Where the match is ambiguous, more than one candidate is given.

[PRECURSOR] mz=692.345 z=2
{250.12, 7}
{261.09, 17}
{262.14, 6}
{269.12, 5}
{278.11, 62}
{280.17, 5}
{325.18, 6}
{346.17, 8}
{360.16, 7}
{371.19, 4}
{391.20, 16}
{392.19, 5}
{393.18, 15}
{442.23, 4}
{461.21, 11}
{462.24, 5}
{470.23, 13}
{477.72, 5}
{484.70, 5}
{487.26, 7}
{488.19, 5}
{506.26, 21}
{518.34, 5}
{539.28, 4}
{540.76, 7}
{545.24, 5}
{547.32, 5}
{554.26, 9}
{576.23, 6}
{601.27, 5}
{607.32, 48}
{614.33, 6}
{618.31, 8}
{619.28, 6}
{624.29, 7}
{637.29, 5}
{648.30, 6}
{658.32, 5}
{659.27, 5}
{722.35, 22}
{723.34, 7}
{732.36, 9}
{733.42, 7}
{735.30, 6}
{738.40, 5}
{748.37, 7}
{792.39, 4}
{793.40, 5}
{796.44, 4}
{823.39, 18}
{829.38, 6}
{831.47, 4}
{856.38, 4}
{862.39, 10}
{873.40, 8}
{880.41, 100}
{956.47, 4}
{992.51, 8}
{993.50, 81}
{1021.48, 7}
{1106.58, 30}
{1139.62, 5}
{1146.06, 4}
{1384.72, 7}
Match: YNILGTN(deam)TIMDK
Certainty: very strong
Lower-ranked matches: -
Mods: deamidation on N7
Molecular formula: C60H98N14O21S
Monoisotopic mass: 1382.6752 Da
Share of listed intensity explained: 63%
Cleavages seen: 9 of 11
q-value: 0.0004
Organism: Homo sapiens
Neutral mass: 1382.675 Da
Order not fixed by the main ion series: Y1-N2, D11-K12
Assignments: 262.14: y2 +DK | 393.18: y3 +M | 506.26: y4 +I | 607.32: y5 +T | 722.35: y6 +N(deam) | 823.39: y7 +T | 880.41: y8 +G | 993.50: y9 +L | 1106.58: y10 +I | 278.11: b2 +YN | 391.20: b3 +I | 862.39: y8-H2O | 261.09: b2-NH3 | 487.26: b4-NH3 | 250.12: a2 | 360.16: int IMD | 461.21: int N(deam)TIM

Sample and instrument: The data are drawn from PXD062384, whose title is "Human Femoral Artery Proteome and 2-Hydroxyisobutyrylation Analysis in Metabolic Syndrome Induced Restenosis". Organism: Homo sapiens. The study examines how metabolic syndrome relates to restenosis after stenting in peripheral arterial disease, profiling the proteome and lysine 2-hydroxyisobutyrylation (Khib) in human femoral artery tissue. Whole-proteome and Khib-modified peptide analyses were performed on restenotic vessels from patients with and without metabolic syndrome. Digestion protease: trypsin. These spectra were measured on timsTOF Pro. Fragments with a clear isotope pattern were recalculated as singly charged ions.